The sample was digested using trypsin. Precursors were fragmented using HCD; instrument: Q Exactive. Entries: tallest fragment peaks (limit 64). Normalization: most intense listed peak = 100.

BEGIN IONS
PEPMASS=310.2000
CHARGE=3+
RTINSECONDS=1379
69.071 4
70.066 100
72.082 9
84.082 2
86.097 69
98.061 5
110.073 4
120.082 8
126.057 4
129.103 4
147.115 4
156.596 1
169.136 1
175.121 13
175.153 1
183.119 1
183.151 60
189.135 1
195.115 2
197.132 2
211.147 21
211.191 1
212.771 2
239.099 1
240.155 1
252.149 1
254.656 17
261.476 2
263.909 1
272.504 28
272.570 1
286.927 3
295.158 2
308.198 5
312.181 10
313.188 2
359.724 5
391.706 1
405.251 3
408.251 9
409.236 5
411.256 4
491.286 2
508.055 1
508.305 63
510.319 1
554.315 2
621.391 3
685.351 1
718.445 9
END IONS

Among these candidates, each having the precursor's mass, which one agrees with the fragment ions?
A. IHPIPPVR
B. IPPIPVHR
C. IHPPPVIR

IPPIPVHR (B). Ion types: b and y; matched: 2 for A, 10 for B and 2 for C.

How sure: very high, 99%
Assignments: 175.121 is y1; 312.181 is y2; 156.596 is y2++; 411.256 is y3; 508.305 is y4; 254.656 is y4++; 621.391 is y5; 718.445 is y6; 359.724 is y6++; 240.155 is y6+++; 408.251 is y7++; 272.504 is y7+++; 211.147 is b2; 308.198 is b3; 295.158 is y2-NH3; 183.151 is a2; 169.136 is int PV-CO; 195.115 is int PP; 197.132 is int PV; 405.251 is int PPIP; 70.066 is immonium P; 72.082 is immonium V; 86.097 is immonium L/I; 110.073 is immonium H